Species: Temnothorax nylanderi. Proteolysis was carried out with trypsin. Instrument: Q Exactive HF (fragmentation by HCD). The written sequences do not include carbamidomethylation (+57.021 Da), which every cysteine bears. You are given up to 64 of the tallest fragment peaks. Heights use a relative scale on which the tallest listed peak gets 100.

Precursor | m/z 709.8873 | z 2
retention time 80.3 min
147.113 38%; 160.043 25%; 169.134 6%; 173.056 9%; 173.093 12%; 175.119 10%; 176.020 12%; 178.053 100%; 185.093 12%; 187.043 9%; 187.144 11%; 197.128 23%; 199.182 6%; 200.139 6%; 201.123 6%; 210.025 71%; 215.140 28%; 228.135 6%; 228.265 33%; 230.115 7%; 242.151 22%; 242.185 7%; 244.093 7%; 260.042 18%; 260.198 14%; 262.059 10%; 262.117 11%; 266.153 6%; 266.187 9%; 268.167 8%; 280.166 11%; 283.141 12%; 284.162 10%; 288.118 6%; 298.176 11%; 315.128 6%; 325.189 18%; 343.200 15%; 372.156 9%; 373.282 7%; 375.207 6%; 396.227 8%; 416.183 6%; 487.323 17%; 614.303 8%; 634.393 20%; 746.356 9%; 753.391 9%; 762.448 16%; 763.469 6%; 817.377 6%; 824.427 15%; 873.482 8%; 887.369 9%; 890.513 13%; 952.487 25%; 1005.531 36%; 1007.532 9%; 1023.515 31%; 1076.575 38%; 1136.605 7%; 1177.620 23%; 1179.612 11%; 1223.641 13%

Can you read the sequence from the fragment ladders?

The precursor at m/z 709.8873, charge 2+, has a neutral mass of 1417.760 Da.

y ladder (C-terminus first), start = water + proton (19.018):
y1 147.113: +128.095 = K
y2 260.198: +113.085 = L/I
y3 373.282: +113.084 = L/I
y4 487.323: +114.041 = N
y5 634.393: +147.070 = F
y6 762.448: +128.055 = Q
y7 890.513: +128.065 = Q
y8 1005.531: +115.018 = D
y9 1076.575: +71.044 = A
y10 1177.620: +101.045 = T
How far from the last y ion to MH+? 241.15 = a gap that fits L/I + Q (order open)

b series, N-terminal end first, starting from the mass of a proton (1.007):
b? 242.151: +241.144 = a gap that fits L/I + Q (order open)
b? 343.200: +101.049 = T

Together the steps give <gap 241.144>TADQQFNLLK, with each open stretch written as its mass. Mass does not tell L from I, so L stands for either.

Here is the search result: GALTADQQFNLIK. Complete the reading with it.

- GAL: calculated 241.143, observed 241.144
Calculated mass 1417.757 Da; observed 1417.760 Da.

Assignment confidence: 99%
Ion assignments: y1 (147.113), y2 (260.198), y3 (373.282), y4 (487.323), y5 (634.393), y6 (762.448), y7 (890.513), y8 (1005.531), y9 (1076.575), y10 (1177.620), b3 (242.151), b4 (343.200), y2-H2O (242.185), y7-NH3 (873.482), b4-H2O (325.189), b5-H2O (396.227), int(TAD) (288.118), int(ADQ) (315.128)